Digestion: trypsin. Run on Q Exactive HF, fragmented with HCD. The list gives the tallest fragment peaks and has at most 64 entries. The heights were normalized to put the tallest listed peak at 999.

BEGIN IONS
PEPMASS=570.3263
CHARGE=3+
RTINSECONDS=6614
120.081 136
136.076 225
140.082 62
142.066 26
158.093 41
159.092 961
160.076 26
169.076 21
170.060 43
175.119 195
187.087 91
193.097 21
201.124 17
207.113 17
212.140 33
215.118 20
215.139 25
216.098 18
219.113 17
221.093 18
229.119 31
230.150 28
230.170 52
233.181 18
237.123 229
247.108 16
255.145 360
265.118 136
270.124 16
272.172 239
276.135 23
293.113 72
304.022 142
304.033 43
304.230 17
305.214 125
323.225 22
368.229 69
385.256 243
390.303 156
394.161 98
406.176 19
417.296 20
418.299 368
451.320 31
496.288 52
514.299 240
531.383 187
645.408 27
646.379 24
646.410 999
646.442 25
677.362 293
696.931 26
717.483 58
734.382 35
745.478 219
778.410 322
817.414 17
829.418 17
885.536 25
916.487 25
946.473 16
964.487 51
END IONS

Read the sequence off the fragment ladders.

For precursor m/z 570.3263 and charge 3+: neutral mass 1707.957 Da.

Starting from water plus a proton (19.018), the y series reads from the C-terminus:
y1 175.119: +156.101 = R
y2 272.172: +97.053 = P
y3 385.256: +113.084 = L/I
y4 514.299: +129.043 = E
y5 677.362: +163.063 = Y
y6 778.410: +101.048 = T
y7 964.487: +186.077 = W
Interval from the last y ion to the full peptide (MH+): 744.48 = an open gap

Reading the b ions from the N-terminus, with a proton (1.007) as the start:
b1 418.299: +417.292 = L/I with the terminal +304.21
b2 531.383: +113.084 = L/I
b3 646.410: +115.027 = D
b4 745.478: +99.068 = V

Matched to [TMTpro]-LLDVWTYELPR, 1707.952 Da calc. The masses do not tell L from I, so that choice is not read from the ladders.

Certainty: very strong, 99%
Fragment matches:
ion	m/z
immonium Y	136.08
y1-NH3	158.09
immonium W	159.09
y1	175.12
LD-CO internal	201.12
LD internal	229.12
TY-CO internal	237.12
TY-H2O internal	247.11
y2-NH3	255.15
TY internal	265.12
y2	272.17
YE internal	293.11
intact tag	305.21
y3-NH3	368.23
y3	385.26
a1	390.30
TYE internal	394.16
b1	418.30
y4-H2O	496.29
y4	514.30
b2	531.38
b3	646.41
y5	677.36
a4	717.48
b4	745.48
y6	778.41
y7-H2O	946.47
y7	964.49